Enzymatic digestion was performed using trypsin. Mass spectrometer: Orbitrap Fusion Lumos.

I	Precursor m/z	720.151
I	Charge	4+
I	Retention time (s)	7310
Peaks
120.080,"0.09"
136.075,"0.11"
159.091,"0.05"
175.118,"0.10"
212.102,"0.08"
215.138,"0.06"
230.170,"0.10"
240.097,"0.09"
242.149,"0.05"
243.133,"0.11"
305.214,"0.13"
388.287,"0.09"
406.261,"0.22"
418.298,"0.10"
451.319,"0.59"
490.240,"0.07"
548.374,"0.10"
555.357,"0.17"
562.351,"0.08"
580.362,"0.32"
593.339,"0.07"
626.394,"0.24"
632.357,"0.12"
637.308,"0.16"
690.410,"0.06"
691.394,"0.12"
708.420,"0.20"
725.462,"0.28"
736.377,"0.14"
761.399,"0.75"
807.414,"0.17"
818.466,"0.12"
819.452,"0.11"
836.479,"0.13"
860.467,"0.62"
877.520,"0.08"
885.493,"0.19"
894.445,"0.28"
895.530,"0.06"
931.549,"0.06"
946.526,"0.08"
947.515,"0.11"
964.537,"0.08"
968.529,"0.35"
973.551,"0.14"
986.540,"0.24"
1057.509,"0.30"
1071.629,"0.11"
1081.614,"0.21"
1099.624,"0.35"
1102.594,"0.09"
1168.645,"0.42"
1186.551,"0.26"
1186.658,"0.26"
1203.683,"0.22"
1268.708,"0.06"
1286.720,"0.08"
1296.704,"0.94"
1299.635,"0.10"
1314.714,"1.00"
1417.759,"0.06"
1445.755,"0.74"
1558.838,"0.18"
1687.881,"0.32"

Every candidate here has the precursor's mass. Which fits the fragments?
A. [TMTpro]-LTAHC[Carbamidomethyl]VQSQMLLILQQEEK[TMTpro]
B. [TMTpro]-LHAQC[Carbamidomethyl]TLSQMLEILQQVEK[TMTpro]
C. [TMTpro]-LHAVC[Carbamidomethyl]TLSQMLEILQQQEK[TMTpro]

C, [TMTpro]-LHAVC[Carbamidomethyl]TLSQMLEILQQQEK[TMTpro]. b and y ions matched to peaks: 5 for A, 5 for B and 18 for C.

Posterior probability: 99%
Ion assignments: 215.138 (internal TL), 242.149 (internal LQ), 243.133 (internal LE), 305.214 (cleaved tag), 418.298 (b1), 451.319 (y1), 555.357 (b2), 562.351 (y2-H2O), 580.362 (y2), 626.394 (b3), 690.410 (y3-H2O), 691.394 (y3-NH3), 708.420 (y3), 725.462 (b4), 818.466 (y4-H2O), 819.452 (y4-NH3), 836.479 (y4), 885.493 (b5), 946.526 (y13^2), 947.515 (y5-NH3), 964.537 (y5), 968.529 (b6-H2O), 986.540 (b6), 1071.629 (a7), 1081.614 (b7-H2O), 1099.624 (b7), 1168.645 (b8-H2O), 1186.658 (b8), 1286.720 (a9), 1296.704 (b9-H2O), 1314.714 (b9), 1417.759 (a10), 1445.755 (b10), 1558.838 (b11), 1687.881 (b12)
Another precursor seems to contribute: [TMTpro]-TPEEVIEYSAVFWER (3+), giving 175.118 (y1), 490.240 (y3), 632.357 (b3), 637.308 (y4), 736.377 (y5), 761.399 (b4), 807.414 (y6), 860.467 (b5), 894.445 (y7), 973.551 (b6), 1057.509 (y8), 1102.594 (b7), 1186.551 (y9), 1299.635 (y10)